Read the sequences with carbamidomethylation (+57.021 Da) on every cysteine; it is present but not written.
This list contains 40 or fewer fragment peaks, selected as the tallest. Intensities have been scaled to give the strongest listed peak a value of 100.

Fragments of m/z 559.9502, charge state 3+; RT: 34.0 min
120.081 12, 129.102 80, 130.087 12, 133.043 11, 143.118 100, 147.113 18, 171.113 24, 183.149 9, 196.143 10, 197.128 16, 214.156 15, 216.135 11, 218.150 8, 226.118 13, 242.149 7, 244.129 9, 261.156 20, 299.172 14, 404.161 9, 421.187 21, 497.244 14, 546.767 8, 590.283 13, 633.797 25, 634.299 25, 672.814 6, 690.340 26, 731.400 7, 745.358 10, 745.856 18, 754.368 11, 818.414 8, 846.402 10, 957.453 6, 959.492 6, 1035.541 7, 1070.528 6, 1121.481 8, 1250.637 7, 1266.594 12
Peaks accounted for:
ion	m/z
y1 +K	147.113
y2 +N	261.156
y3 +C	421.187
y8^2+	546.767
y9^2+ +S	590.283
y10 +S	1266.594
y10^2+	633.797
y11^2+ +L	690.340
y12^2+ +Q	754.368
b2 +GI	171.113
b3 +Q	299.172
y1-18	129.102
y1-17	130.087
y2-17	244.129
y3-17	404.161
y12-18^2+	745.358
y12-17^2+	745.856
a2	143.118
internal-IQ-28	214.156
internal-IQ	242.149
immonium C(cam)	133.043
y10^2+ isotope	634.299
Likeliest peptide: GIQLSSWRDTICNK (prob. 99%)
Chemical formula: C71H116N22O23S; Error: -1.0 ppm; Bonds covered: 8 of 13; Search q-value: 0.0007; Protein match: Mucin-5AC (LOC106587462, A0ABM3E1Z7); Protein positions: 660-673; Organism: Salmo salar; Residues the ladder does not order: G1-I2, W7-I11

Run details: The sample was prepared from Salmo salar. The sample: material: skin mucus; time: 7 weeks of feeding. The protein sample was treated with trypsin for digestion. Instrument: Q Exactive; fragmentation: HCD.